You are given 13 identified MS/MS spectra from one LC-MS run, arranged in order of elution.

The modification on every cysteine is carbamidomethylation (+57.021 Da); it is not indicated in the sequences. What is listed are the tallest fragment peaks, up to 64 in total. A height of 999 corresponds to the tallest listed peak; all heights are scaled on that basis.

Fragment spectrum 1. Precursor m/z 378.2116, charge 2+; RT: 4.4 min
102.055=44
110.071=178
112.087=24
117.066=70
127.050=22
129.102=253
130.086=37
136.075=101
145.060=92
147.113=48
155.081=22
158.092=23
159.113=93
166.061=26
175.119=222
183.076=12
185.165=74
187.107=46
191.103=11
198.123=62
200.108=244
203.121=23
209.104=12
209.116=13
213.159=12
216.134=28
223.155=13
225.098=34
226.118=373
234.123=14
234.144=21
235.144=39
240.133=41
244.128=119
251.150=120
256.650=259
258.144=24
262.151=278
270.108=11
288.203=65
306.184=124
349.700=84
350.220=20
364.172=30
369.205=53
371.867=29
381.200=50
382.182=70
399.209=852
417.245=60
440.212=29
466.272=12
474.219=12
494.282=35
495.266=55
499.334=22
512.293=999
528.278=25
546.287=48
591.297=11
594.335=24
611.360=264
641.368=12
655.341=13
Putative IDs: {"GSVLHSR": "confident, 99%"}
Calculated monoisotopic mass: 754.4086 Da | Bond coverage: 6 of 6 | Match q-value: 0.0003 | Protein's organism: Homo sapiens | Residues the ladder does not order: none
Peak identities: 175.119 [y1] | 262.151 [y2] | 399.209 [y3] | 512.293 [y4] | 256.650 [y4++] | 611.360 [y5] | 306.184 [y5++] | 349.700 [y6++] | 145.060 [b2] | 244.128 [b3] | 158.092 [y1-NH3] | 381.200 [y3-H2O] | 382.182 [y3-NH3] | 494.282 [y4-H2O] | 495.266 [y4-NH3] | 594.335 [y5-NH3] | 127.050 [b2-H2O] | 226.118 [b3-H2O] | 117.066 [a2] | 216.134 [a3] | 369.205 [precursor-H2O++] | 159.113 [SV-CO internal] | 185.165 [VL-CO internal] | 187.107 [SV internal] | 213.159 [VL internal] | 223.155 [LH-CO internal] | 225.098 [HS internal] | 251.150 [LH internal] | 350.220 [VLH internal] | 110.071 [immonium H] | 112.087 [immonium R-NH3]

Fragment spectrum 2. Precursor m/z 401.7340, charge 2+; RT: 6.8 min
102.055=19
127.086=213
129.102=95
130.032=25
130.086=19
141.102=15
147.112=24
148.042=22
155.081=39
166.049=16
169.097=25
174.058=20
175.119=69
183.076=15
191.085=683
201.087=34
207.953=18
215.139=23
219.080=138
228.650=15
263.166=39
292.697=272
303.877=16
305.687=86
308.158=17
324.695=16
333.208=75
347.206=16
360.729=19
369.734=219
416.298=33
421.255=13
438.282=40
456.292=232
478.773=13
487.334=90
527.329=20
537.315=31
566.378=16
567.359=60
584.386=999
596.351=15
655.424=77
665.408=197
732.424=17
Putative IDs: {"M[Oxidation]APALRK": "confident, 99%"}
Calculated monoisotopic mass: 801.4531 Da | Bond coverage: 5 of 6 | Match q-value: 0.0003 | Protein's organism: Homo sapiens | Residues the ladder does not order: L5-R6
Peak identities: 147.112 [y1] | 416.298 [y3] | 487.334 [y4] | 584.386 [y5] | 292.697 [y5++] | 655.424 [y6] | 219.080 [b2] | 129.102 [y1-H2O] | 130.086 [y1-NH3] | 567.359 [y5-NH3] | 155.081 [b2-CH4SO] | 191.085 [a2] | 369.734 [precursor-CH4SO++] | 141.102 [AP-CO internal] | 169.097 [AP internal] | 438.282 [PALR internal]

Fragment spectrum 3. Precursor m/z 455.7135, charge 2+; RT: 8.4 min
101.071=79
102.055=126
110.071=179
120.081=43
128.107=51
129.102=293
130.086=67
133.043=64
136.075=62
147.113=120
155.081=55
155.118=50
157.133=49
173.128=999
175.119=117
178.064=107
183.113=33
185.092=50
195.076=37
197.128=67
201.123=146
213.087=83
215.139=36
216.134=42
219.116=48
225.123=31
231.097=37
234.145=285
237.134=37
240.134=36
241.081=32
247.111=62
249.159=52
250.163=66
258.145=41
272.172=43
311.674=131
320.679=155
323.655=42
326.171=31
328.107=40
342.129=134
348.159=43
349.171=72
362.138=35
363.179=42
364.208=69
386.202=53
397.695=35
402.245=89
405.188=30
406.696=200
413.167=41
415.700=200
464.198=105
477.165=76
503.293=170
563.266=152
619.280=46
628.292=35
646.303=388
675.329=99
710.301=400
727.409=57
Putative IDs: {"TVM[Oxidation]VDDSK": "confident, 99%"}
Calculated monoisotopic mass: 909.4113 Da | Bond coverage: 7 of 7 | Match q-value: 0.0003 | Protein's organism: Homo sapiens | Residues the ladder does not order: none
Peak identities: 147.113 [y1] | 234.145 [y2] | 349.171 [y3] | 464.198 [y4] | 563.266 [y5] | 710.301 [y6] | 405.188 [y7++] | 201.123 [b2] | 348.159 [b3] | 129.102 [y1-H2O] | 130.086 [y1-NH3] | 216.134 [y2-H2O] | 646.303 [y6-CH4SO] | 183.113 [b2-H2O] | 173.128 [a2] | 362.138 [M[Oxidation]VD internal] | 477.165 [M[Oxidation]VDD internal]

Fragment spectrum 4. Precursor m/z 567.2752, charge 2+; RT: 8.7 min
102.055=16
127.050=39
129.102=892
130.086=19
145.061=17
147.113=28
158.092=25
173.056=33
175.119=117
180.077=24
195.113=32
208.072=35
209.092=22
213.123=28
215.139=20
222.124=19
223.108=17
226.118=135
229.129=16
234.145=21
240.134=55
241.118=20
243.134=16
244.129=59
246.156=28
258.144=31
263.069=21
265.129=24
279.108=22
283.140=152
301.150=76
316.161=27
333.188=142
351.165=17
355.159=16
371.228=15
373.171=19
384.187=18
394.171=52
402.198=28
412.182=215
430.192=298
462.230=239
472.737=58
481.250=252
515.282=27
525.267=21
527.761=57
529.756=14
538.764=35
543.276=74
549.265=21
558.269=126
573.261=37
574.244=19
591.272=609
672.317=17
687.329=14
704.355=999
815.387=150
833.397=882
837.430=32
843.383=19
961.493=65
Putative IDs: {"GDKEIEESAR": "confident, 99%"}
Calculated monoisotopic mass: 1132.5360 Da | Bond coverage: 9 of 9 | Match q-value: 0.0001 | Protein's organism: Homo sapiens | Residues the ladder does not order: none
Peak identities: 175.119 [y1] | 246.156 [y2] | 333.188 [y3] | 462.230 [y4] | 591.272 [y5] | 704.355 [y6] | 833.397 [y7] | 961.493 [y8] | 481.250 [y8++] | 538.764 [y9++] | 173.056 [b2] | 301.150 [b3] | 430.192 [b4] | 543.276 [b5] | 672.317 [b6] | 158.092 [y1-NH3] | 229.129 [y2-NH3] | 316.161 [y3-NH3] | 573.261 [y5-H2O] | 574.244 [y5-NH3] | 687.329 [y6-NH3] | 815.387 [y7-H2O] | 472.737 [y8-NH3++] | 529.756 [y9-H2O++] | 283.140 [b3-H2O] | 412.182 [b4-H2O] | 525.267 [b5-H2O] | 145.061 [a2] | 402.198 [a4] | 515.282 [a5] | 558.269 [precursor-H2O++] | 215.139 [EI-CO internal] | 240.134 [KE-H2O internal] | 243.134 [EI internal] | 244.129 [DK internal] | 258.144 [KE internal] | 355.159 [DKE-H2O internal] | 371.228 [KEI internal] | 373.171 [DKE internal] | 102.055 [immonium E]

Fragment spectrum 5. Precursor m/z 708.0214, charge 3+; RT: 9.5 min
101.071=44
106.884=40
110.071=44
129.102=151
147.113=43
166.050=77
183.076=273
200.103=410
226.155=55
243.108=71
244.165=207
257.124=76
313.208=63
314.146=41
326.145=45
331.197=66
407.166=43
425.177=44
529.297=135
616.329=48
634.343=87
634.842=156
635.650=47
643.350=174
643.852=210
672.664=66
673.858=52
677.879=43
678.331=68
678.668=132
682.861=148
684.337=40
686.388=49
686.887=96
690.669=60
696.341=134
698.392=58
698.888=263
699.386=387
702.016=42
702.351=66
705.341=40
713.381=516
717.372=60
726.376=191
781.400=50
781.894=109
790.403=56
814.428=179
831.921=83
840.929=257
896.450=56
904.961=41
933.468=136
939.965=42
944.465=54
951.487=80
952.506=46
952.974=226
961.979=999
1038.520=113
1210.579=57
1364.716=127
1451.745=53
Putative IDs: {"AQGGQTQSPTKSHTPSPTSPK": "confident, 99%"}
Calculated monoisotopic mass: 2121.0451 Da | Bond coverage: 17 of 20 | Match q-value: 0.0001 | Protein's organism: Homo sapiens | Residues the ladder does not order: P9-K11, P17-T18
Peak identities: 147.113 [y1] | 244.165 [y2] | 331.197 [y3] | 529.297 [y5] | 616.329 [y6] | 713.381 [y7] | 814.428 [y8] | 951.487 [y9] | 1038.520 [y10] | 1364.716 [y13] | 682.861 [y13++] | 1451.745 [y14] | 726.376 [y14++] | 790.403 [y15++] | 840.929 [y16++] | 904.961 [y17++] | 933.468 [y18++] | 961.979 [y19++] | 684.337 [y20+++] | 200.103 [b2] | 257.124 [b3] | 314.146 [b4] | 705.341 [b14++] | 129.102 [y1-H2O] | 226.155 [y2-H2O] | 673.858 [y13-H2O++] | 717.372 [y14-H2O++] | 781.400 [y15-H2O++] | 781.894 [y15-NH3++] | 831.921 [y16-H2O++] | 952.974 [y19-H2O++] | 183.076 [b2-NH3] | 425.177 [b5-NH3] | 696.341 [b14-H2O++] | 702.016 [precursor-H2O+++] | 702.351 [precursor-NH3+++] | 243.108 [QGG internal] | 326.145 [SHT internal] | 101.071 [immonium Q] | 110.071 [immonium H]

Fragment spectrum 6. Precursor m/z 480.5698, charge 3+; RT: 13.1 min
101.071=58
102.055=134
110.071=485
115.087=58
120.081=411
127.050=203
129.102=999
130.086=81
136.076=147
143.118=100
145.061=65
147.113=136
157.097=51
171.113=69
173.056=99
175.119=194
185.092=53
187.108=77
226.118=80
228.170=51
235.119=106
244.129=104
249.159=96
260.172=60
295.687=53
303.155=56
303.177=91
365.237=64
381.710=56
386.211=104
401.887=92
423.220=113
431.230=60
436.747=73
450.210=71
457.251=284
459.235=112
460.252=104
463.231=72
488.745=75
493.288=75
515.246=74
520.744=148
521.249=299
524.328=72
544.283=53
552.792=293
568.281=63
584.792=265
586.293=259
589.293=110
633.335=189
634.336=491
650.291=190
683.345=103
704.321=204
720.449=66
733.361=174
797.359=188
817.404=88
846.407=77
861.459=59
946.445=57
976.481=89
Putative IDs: {"GDVKDKFEAM[Oxidation]QR": "confident, 99%"}
Calculated monoisotopic mass: 1438.6875 Da | Bond coverage: 10 of 11 | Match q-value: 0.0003 | Protein's organism: Homo sapiens | Residues the ladder does not order: G1-D2
Peak identities: 175.119 [y1] | 303.177 [y2] | 450.210 [y3] | 521.249 [y4] | 650.291 [y5] | 797.359 [y6] | 463.231 [y7++] | 520.744 [y8++] | 584.792 [y9++] | 423.220 [y10+++] | 173.056 [b2] | 515.246 [b5] | 386.211 [y3-CH4SO] | 457.251 [y4-CH4SO] | 586.293 [y5-CH4SO] | 733.361 [y6-CH4SO] | 861.459 [y7-CH4SO] | 431.230 [y7-CH4SO++] | 976.481 [y8-CH4SO] | 488.745 [y8-CH4SO++] | 552.792 [y9-CH4SO++] | 145.061 [a2] | 244.129 [a3] | 459.235 [precursor-CH4SO+++] | 101.071 [immonium Q] | 102.055 [immonium E] | 120.081 [immonium F]

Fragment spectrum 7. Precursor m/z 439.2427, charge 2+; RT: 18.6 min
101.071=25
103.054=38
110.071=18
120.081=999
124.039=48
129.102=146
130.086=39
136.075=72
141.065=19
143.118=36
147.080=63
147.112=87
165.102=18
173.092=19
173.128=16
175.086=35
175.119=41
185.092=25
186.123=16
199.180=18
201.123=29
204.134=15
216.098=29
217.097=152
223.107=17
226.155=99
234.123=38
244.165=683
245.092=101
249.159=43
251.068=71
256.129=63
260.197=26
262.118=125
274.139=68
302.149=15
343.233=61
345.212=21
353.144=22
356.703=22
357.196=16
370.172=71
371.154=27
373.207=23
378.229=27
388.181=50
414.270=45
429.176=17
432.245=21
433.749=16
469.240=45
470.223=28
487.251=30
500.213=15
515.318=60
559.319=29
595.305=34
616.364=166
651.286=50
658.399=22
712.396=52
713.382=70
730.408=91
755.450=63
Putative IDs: {"FNTTAVPK": "confident, 99%"}
Calculated monoisotopic mass: 876.4705 Da | Bond coverage: 7 of 7 | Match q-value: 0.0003 | Protein's organism: Homo sapiens | Residues the ladder does not order: none
Peak identities: 147.112 [y1] | 244.165 [y2] | 343.233 [y3] | 414.270 [y4] | 515.318 [y5] | 616.364 [y6] | 730.408 [y7] | 262.118 [b2] | 129.102 [y1-H2O] | 130.086 [y1-NH3] | 226.155 [y2-H2O] | 249.159 [y5-H2O++] | 712.396 [y7-H2O] | 713.382 [y7-NH3] | 356.703 [y7-H2O++] | 357.196 [y7-NH3++] | 245.092 [b2-NH3] | 234.123 [a2] | 173.092 [TA internal] | 216.098 [NT internal] | 256.129 [TTA-H2O internal] | 274.139 [TTA internal] | 373.207 [TTAV internal] | 388.181 [NTTA internal] | 120.081 [immonium F]

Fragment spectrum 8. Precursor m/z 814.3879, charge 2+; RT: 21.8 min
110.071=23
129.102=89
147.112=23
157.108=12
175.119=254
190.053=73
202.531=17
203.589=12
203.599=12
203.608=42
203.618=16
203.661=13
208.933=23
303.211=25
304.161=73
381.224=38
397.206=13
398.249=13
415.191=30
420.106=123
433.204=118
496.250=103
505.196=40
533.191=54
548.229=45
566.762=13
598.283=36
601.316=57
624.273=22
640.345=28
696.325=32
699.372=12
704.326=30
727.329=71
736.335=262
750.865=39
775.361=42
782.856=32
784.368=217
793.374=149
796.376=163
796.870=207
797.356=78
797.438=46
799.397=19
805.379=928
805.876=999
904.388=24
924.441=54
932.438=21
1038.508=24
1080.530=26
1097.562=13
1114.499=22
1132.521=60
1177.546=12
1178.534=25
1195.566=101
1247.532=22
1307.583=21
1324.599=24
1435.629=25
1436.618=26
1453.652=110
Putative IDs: {"[Gln->pyro-Glu]-QLRDAEVERDEER": "confident, 99%"}
Calculated monoisotopic mass: 1626.7598 Da | Bond coverage: 8 of 12 | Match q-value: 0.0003 | Protein's organism: Homo sapiens | Residues the ladder does not order: Q1-R3, A5-E6, V7-E8
Peak identities: 175.119 [y1] | 304.161 [y2] | 433.204 [y3] | 548.229 [y4] | 704.326 [y5] | 932.438 [y7] | 1132.521 [y9] | 566.762 [y9++] | 1247.532 [y10] | 624.273 [y10++] | 381.224 [b3] | 496.250 [b4] | 696.325 [b6] | 924.441 [b8] | 1080.530 [b9] | 1195.566 [b10] | 598.283 [b10++] | 1324.599 [b11] | 1453.652 [b12] | 727.329 [b12++] | 157.108 [y1-H2O] | 415.191 [y3-H2O] | 1114.499 [y9-H2O] | 1177.546 [b10-H2O] | 1178.534 [b10-NH3] | 1307.583 [b11-NH3] | 1435.629 [b12-H2O] | 1436.618 [b12-NH3] | 805.379 [precursor-H2O++] | 805.876 [precursor-NH3++]

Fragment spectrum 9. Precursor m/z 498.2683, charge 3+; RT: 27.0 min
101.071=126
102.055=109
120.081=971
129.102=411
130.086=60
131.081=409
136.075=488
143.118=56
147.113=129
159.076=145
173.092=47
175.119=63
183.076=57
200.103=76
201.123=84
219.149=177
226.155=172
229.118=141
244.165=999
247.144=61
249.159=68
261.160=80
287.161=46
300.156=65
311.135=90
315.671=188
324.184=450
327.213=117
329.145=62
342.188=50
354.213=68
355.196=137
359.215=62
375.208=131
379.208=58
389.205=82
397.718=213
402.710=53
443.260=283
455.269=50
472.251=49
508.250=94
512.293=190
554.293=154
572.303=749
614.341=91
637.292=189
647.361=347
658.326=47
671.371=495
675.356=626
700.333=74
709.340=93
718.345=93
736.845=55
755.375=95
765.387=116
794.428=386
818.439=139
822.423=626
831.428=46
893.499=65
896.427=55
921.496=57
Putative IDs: {"GLRQGYFVEAQPK": "confident, 99%"}
Calculated monoisotopic mass: 1491.7834 Da | Bond coverage: 9 of 12 | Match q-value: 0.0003 | Protein's organism: Homo sapiens | Residues the ladder does not order: G1-R3, A10-Q11
Peak identities: 147.113 [y1] | 244.165 [y2] | 443.260 [y4] | 572.303 [y5] | 671.371 [y6] | 818.439 [y7] | 327.213 [b3] | 455.269 [b4] | 512.293 [b5] | 675.356 [b6] | 822.423 [b7] | 921.496 [b8] | 129.102 [y1-H2O] | 130.086 [y1-NH3] | 226.155 [y2-H2O] | 354.213 [y3-H2O] | 355.196 [y3-NH3] | 554.293 [y5-H2O] | 658.326 [b6-NH3] | 402.710 [b7-H2O++] | 143.118 [a2] | 647.361 [a6] | 794.428 [a7] | 893.499 [a8] | 200.103 [AQ internal] | 201.123 [VE-CO internal] | 219.149 [FV-CO internal] | 229.118 [VE internal] | 247.144 [FV internal] | 300.156 [VEA internal] | 311.135 [EAQ-H2O internal] | 329.145 [EAQ internal] | 342.188 [RQG internal] | 101.071 [immonium Q] | 102.055 [immonium E] | 120.081 [immonium F] | 136.075 [immonium Y]

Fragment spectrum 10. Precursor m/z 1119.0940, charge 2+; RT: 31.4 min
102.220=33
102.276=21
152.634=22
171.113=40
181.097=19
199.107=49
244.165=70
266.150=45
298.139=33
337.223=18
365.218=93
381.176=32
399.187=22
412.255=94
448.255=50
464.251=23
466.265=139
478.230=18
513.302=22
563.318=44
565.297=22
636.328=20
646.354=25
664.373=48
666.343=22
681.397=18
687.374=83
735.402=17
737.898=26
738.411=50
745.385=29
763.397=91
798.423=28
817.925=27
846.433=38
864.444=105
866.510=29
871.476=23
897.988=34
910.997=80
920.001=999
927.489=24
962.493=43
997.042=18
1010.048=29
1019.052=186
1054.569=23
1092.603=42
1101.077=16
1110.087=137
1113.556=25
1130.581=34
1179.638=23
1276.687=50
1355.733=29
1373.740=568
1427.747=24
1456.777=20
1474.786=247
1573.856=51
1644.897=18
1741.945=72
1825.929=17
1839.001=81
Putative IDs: {"EAPTPPAVTPPSPEKGPATPAPK": "confident, 99%"}
Calculated monoisotopic mass: 2236.1739 Da | Bond coverage: 18 of 22 | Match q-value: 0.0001 | Protein's organism: Homo sapiens | Residues the ladder does not order: P13-E14, P17-A18, P20-A21, P22-K23
Peak identities: 244.165 [y2] | 412.255 [y4] | 513.302 [y5] | 681.397 [y7] | 738.411 [y8] | 866.510 [y9] | 1092.603 [y11] | 1179.638 [y12] | 1276.687 [y13] | 1373.740 [y14] | 687.374 [y14++] | 1474.786 [y15] | 737.898 [y15++] | 1573.856 [y16] | 1644.897 [y17] | 1741.945 [y18] | 871.476 [y18++] | 1839.001 [y19] | 920.001 [y19++] | 1019.052 [y21++] | 1054.569 [y22++] | 298.139 [b3] | 399.187 [b4] | 763.397 [b8] | 864.444 [b9] | 1825.929 [b19] | 1355.733 [y14-H2O] | 1456.777 [y15-H2O] | 910.997 [y19-H2O++] | 1010.048 [y21-H2O++] | 381.176 [b4-H2O] | 478.230 [b5-H2O] | 745.385 [b8-H2O] | 846.433 [b9-H2O] | 735.402 [a8] | 1110.087 [precursor-H2O++] | 171.113 [AV internal] | 181.097 [PT-H2O internal] | 199.107 [PT internal] | 266.150 [PPA internal] | 365.218 [PPAV internal] | 464.251 [PTPPA internal] | 466.265 [PPAVT internal] | 563.318 [PTPPAV internal]

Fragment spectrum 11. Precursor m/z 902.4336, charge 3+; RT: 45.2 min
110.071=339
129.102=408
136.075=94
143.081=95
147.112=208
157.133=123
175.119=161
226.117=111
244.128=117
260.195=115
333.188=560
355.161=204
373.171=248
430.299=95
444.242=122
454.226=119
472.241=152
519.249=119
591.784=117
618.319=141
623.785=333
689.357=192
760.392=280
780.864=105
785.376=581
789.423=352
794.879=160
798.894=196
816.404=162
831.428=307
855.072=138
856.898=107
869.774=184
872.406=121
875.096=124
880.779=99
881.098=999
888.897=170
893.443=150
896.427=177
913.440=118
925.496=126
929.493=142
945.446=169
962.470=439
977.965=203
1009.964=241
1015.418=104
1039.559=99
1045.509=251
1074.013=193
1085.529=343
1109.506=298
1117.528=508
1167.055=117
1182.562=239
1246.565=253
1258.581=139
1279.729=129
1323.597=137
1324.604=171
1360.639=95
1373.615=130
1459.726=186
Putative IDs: {"AATEVSKELSESQVHM[Oxidation]MAAAVADGTR": "confident, 99%"}
Calculated monoisotopic mass: 2704.2796 Da | Bond coverage: 19 of 25 | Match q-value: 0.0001 | Protein's organism: Homo sapiens | Residues the ladder does not order: S10-E11, S12-V14, A22-D23, G24-T25
Peak identities: 175.119 [y1] | 333.188 [y3] | 519.249 [y5] | 618.319 [y6] | 689.357 [y7] | 760.392 [y8] | 831.428 [y9] | 962.470 [y10] | 1109.506 [y11] | 1246.565 [y12] | 623.785 [y12++] | 780.864 [y15++] | 888.897 [y17++] | 945.446 [y18++] | 1009.964 [y19++] | 1074.013 [y20++] | 1117.528 [y21++] | 1167.055 [y22++] | 855.072 [y24+++] | 143.081 [b2] | 244.128 [b3] | 373.171 [b4] | 472.241 [b5] | 816.404 [b8] | 929.493 [b9] | 1459.726 [b14] | 798.894 [b15++] | 872.406 [b16++] | 1045.509 [y11-CH4SO] | 1182.562 [y12-CH4SO] | 591.784 [y12-CH4SO++] | 856.898 [y17-CH4SO++] | 913.440 [y18-CH4SO++] | 977.965 [y19-CH4SO++] | 1085.529 [y21-CH4SO++] | 226.117 [b3-H2O] | 355.161 [b4-H2O] | 454.226 [b5-H2O] | 444.242 [a5] | 881.098 [precursor-CH4SO+++] | 896.427 [precursor-H2O+++] | 110.071 [immonium H]

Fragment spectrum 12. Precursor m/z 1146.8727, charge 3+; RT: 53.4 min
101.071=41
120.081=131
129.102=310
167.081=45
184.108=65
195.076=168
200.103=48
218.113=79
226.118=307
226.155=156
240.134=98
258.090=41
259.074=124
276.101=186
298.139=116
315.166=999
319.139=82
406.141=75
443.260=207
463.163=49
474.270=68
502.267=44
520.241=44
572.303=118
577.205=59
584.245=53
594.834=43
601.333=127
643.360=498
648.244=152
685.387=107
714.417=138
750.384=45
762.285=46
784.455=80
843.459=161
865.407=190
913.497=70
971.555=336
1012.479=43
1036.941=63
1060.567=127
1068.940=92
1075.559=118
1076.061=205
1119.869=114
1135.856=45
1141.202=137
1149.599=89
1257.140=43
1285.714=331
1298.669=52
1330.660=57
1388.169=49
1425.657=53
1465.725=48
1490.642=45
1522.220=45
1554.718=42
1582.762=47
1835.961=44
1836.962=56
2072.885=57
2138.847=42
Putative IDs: {"QM[Oxidation]FGNADM[Oxidation]NTFPTFKFEDPKFEVIEKPQA": "probable, 90%"}
Calculated monoisotopic mass: 3437.5948 Da | Bond coverage: 12 of 28 | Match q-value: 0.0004 | Protein's organism: Homo sapiens | Residues the ladder does not order: Q1-M2, F3-F11, P12-D18, Q28-A29
Peak identities: 218.113 [y2] | 315.166 [y3] | 443.260 [y4] | 572.303 [y5] | 685.387 [y6] | 784.455 [y7] | 913.497 [y8] | 1060.567 [y9] | 594.834 [y10++] | 1285.714 [y11] | 643.360 [y11++] | 1075.559 [y18++] | 276.101 [b2] | 200.103 [y2-H2O] | 298.139 [y3-NH3] | 258.090 [b2-H2O] | 259.074 [b2-NH3] | 406.141 [b3-NH3] | 463.163 [b4-NH3] | 577.205 [b5-NH3] | 648.244 [b6-NH3] | 762.285 [b7-H2O] | 1068.940 [b18-NH3++] | 101.071 [a1] | 1141.202 [precursor-NH3+++] | 226.118 [PQ internal] | 226.155 [PK internal] | 319.139 [FGN internal] | 474.270 [PTFK internal] | 502.267 [PKFE internal] | 520.241 [KFED internal] | 601.333 [PKFEV internal] | 714.417 [PKFEVI internal] | 750.384 [PTFKFE internal] | 120.081 [immonium F] | 1076.061 [y18++ iso1]

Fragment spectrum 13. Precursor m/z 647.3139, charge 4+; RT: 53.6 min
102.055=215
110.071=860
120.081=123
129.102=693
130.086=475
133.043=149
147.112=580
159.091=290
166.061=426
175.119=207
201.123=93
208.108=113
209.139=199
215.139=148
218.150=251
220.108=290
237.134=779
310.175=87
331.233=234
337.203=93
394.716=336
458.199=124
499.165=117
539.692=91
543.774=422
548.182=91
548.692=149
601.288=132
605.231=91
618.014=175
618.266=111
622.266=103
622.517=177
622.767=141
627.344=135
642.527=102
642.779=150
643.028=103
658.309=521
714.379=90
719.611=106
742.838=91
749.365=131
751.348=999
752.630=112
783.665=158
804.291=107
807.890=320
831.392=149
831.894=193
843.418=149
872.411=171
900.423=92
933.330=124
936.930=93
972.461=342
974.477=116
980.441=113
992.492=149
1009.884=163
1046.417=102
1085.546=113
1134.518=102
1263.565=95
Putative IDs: {"KALDQASEEIWNDFREAAEAHR": "probable, 90%"}
Calculated monoisotopic mass: 2585.2259 Da | Bond coverage: 9 of 21 | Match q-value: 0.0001 | Protein's organism: Homo sapiens | Residues the ladder does not order: K1-A6, F14-H21
Peak identities: 175.119 [y1] | 543.774 [y9++] | 601.288 [y10++] | 658.309 [y11++] | 751.348 [y12++] | 807.890 [y13++] | 872.411 [y14++] | 936.930 [y15++] | 980.441 [y16++] | 627.344 [b6] | 714.379 [b7] | 843.418 [b8] | 972.461 [b9] | 1085.546 [b10] | 742.838 [y12-NH3++] | 102.055 [immonium E] | 110.071 [immonium H] | 120.081 [immonium F] | 159.091 [immonium W]

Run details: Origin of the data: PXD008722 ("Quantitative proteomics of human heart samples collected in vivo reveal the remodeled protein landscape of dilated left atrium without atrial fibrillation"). Sample: Homo sapiens. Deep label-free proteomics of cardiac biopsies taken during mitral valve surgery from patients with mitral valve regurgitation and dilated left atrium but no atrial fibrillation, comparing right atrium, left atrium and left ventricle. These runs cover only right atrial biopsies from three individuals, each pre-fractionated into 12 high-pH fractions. The sample: material: right atrium biopsy; clinical group: mitral valve regurgitation; fraction: 4. The protease here was trypsin. Mass spectrometer Q Exactive, fragmentation HCD.